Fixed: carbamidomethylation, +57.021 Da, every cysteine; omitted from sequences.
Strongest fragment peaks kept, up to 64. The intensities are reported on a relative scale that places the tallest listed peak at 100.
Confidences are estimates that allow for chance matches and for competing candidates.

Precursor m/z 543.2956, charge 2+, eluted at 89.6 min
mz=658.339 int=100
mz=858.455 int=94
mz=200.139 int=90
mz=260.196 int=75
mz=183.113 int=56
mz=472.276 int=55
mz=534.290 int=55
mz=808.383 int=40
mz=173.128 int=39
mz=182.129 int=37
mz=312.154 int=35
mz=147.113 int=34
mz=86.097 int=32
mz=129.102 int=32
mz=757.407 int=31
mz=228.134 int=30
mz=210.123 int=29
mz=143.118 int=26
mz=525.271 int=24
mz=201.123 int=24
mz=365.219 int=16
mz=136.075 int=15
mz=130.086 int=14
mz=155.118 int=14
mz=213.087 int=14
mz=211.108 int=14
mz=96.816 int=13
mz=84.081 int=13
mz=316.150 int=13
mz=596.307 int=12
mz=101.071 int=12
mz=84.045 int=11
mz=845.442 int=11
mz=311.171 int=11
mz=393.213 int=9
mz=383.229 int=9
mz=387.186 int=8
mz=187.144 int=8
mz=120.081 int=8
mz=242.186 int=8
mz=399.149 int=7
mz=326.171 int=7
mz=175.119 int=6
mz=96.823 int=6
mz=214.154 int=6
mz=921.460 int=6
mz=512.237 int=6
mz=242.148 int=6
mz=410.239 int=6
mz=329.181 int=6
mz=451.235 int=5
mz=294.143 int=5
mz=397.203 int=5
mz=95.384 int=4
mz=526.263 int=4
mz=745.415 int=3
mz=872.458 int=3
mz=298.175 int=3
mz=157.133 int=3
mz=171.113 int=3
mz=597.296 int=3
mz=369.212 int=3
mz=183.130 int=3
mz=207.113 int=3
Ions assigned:
147.11: y1
260.20: y2
472.28: y4
658.34: y6
757.41: y7
858.46: y8
228.13: b2
329.18: b3
129.10: y1-H2O
130.09: y1-NH3
242.19: y2-H2O
210.12: b2-H2O
211.11: b2-NH3
311.17: b3-H2O
312.15: b3-NH3
410.24: b4-H2O
525.27: b5-H2O
596.31: b6-H2O
808.38: b8-H2O
921.46: b9-H2O
101.07: a1
200.14: a2
534.29: precursor-H2O 2+
173.13: internal VT-CO
183.11: internal VT-H2O
201.12: internal VT
213.09: internal PD
316.15: internal TVD
326.17: internal PDI
387.19: internal TVDA
399.15: internal DAPD
84.05: imm Q-NH3
84.08: imm K-NH3
86.10: imm L/I
Best candidate: QVTVDAPDIK 99%
PTMs: none; Chemical formula: C47H80N12O17; Monoisotopic mass: 1084.5764 Da; Matched intensity: 81%; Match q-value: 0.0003

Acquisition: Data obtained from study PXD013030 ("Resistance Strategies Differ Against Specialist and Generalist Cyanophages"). Cleaved with trypsin. Instrument and fragmentation method: Q Exactive, HCD.